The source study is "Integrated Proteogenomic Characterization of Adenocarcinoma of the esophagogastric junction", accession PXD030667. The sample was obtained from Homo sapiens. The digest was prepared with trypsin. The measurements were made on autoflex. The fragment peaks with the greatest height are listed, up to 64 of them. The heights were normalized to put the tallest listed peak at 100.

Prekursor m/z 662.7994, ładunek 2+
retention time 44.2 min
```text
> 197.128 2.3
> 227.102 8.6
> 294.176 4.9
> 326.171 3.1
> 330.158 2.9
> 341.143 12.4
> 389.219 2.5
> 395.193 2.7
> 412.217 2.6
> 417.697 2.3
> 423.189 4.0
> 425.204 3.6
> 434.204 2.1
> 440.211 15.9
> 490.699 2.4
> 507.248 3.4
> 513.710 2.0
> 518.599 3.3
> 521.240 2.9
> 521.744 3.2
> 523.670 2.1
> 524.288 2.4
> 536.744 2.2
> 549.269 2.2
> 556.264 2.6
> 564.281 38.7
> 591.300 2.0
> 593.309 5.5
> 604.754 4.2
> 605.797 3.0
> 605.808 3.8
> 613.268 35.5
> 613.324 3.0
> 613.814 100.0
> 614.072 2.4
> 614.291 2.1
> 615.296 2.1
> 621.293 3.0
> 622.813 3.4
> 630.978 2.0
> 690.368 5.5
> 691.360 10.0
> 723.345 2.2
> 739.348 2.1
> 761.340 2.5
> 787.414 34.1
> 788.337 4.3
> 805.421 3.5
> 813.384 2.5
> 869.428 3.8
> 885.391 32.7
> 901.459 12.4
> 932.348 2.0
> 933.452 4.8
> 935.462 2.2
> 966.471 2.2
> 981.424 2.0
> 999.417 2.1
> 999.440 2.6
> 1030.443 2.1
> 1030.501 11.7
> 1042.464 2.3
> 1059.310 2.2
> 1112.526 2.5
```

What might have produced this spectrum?
VPENPPS[Phospho]MVFK
Probability correct: 0.99

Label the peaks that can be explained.
613.814	precursor-H3PO4²⁺
564.281	y10-H3PO4²⁺
613.268	y10²⁺
787.414	y7-H3PO4
885.391	y7
440.211	b4
341.143	int(PEN)
901.459	y8-H3PO4
1030.501	y9-H3PO4
227.102	int(PE)
593.309	y5-H3PO4
690.368	y6-H3PO4
294.176	y2
933.452	b9-H3PO4
788.337	y6
604.754	y10-NH3²⁺
423.189	b4-NH3
326.171	b3
412.217	a4
999.440	y8
524.288	y4
197.128	b2
932.348	b8
981.424	y8-H2O